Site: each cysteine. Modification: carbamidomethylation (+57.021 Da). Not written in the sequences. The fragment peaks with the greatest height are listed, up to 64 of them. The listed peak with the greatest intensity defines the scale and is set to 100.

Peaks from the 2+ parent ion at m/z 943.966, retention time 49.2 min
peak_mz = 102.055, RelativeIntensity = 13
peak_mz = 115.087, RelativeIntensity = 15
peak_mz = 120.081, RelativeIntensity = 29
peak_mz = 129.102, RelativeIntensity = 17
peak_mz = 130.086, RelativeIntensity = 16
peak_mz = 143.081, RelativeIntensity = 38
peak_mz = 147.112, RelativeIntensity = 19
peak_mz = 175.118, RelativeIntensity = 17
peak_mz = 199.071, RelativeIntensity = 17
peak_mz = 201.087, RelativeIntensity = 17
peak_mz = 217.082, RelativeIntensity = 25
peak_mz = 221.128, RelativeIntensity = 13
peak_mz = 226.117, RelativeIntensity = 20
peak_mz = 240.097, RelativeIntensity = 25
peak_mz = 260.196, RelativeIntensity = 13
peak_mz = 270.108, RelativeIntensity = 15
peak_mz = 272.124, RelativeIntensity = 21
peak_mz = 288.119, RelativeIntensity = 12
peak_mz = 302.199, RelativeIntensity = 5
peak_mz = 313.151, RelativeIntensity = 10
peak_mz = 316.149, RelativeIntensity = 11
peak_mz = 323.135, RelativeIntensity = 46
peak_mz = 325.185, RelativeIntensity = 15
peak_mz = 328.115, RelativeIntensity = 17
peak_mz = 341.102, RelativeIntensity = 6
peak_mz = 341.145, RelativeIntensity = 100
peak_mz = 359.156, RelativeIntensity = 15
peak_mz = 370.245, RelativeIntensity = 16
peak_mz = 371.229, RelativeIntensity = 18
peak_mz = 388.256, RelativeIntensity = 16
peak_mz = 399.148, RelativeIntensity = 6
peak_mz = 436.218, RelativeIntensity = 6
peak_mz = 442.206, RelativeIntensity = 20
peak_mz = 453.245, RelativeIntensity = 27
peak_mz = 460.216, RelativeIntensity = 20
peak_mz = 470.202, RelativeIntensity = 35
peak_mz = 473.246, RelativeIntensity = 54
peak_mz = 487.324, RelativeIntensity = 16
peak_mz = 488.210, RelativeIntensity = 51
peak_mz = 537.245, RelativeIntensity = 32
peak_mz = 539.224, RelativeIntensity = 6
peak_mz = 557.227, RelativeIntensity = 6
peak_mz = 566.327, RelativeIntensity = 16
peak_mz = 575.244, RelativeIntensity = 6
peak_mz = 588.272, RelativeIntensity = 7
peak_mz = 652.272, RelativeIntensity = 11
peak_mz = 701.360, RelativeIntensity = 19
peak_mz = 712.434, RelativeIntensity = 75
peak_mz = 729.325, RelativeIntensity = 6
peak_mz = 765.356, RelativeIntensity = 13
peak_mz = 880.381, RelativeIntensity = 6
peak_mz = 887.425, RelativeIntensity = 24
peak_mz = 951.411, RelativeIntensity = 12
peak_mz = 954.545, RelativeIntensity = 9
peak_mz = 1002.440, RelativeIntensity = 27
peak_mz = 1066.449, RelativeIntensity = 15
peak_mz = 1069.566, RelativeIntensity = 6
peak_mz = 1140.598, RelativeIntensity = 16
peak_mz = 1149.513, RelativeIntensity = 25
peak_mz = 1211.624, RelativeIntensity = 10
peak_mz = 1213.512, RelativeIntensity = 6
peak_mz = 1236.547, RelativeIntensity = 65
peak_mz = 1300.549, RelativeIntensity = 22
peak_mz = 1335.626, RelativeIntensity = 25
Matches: {"[Gln->pyro-Glu]-QQTFSTAADNQPQVQIK": "99%"}
Molecular formula: C81H127N23O29
Explained intensity: 55%
Bond coverage: 13 of 16
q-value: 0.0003
Protein match: Molecular chaperone DnaK (PTTT1_LOCUS3338, A0A8J9T522)
Organism: Phaeodactylum tricornutum
Matched peaks: 115.09 AA-CO internal; 120.08 F immonium; 129.10 y1-H2O+; 130.09 y1-NH3+; 143.08 AA internal; 147.11 y1+; 226.12 QP internal; 240.10 b2+; 260.20 y2+; 313.15 a3+; 323.14 b3-H2O+; 325.19 PQV internal; 341.15 b3+; 359.16 TAAD internal; 370.25 y3-H2O+; 371.23 y3-NH3+; 388.26 y3+; 453.25 QPQV internal; 460.22 a4+; 470.20 b4-H2O+; 487.32 y4+; 488.21 b4+; 566.33 PQVQI internal; 575.24 b5+; 712.43 y6+; 729.33 b7-H2O+; 954.55 y8+; 1069.57 y9+; 1140.60 y10+; 1211.62 y11+

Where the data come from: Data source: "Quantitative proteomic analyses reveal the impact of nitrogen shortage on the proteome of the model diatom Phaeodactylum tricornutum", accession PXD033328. The sample analysed here came from Phaeodactylum tricornutum. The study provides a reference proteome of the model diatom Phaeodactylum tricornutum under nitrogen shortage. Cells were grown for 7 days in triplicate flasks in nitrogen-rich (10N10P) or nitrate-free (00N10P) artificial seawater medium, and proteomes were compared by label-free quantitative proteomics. The sample: strain: Pt1 CCMP2561; material: cells; time: 7 days. The digestion used trypsin. The measurements used Q Exactive HF as the mass spectrometer and HCD for fragmentation.